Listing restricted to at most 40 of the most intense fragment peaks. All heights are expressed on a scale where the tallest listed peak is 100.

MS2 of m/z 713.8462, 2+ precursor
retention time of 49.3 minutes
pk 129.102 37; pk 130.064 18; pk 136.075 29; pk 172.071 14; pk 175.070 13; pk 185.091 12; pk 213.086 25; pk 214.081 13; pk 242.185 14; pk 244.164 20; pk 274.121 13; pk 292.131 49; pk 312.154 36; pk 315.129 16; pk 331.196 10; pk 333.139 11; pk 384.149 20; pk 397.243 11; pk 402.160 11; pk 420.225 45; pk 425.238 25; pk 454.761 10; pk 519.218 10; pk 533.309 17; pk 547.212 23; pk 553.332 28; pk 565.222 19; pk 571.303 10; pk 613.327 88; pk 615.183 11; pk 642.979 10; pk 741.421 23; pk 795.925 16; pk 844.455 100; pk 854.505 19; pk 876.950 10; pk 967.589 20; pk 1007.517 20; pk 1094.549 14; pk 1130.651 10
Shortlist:
1. SSGTSYPDVLKC[Carbamidomethyl]L (high)
Mods: carbamidomethylation on C12 | Molecular formula: C61H99N15O22S | Monoisotopic mass: 1425.6810 Da | Explained intensity: 51% | Cleavages seen: 7 of 12 | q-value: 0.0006
Ions assigned: imm. Y (136.08); b2 (175.07); b3-H2O (214.08); y2-H2O (274.12); y2 (292.13); int(PDV) (312.15); b4-H2O (315.13); b4 (333.14); b5-H2O (402.16); y3 (420.23); int(PDVL) (425.24); y4 (533.31); int(PDVLK) (553.33); b6-H2O (565.22); y7 (844.46); y8 (1007.52); y9 (1094.55)

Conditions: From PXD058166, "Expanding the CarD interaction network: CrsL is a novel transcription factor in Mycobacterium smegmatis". The sample was prepared from Mycolicibacterium smegmatis. Experimental condition: material: cells; genotype: ApeB-FLAG; treatment: anhydrotetracycline induction; dose: 10 ng/mL anhydrotetracycline; time: stationary phase (24 h); medium: Middlebrook 7H9 with 0.2% glycerol and 0.05% Tween 80; extract: anti-FLAG immunoprecipitation eluate. Peptides were produced with trypsin as the protease. For these measurements the instrument was Orbitrap Fusion Lumos and fragmentation was done by HCD.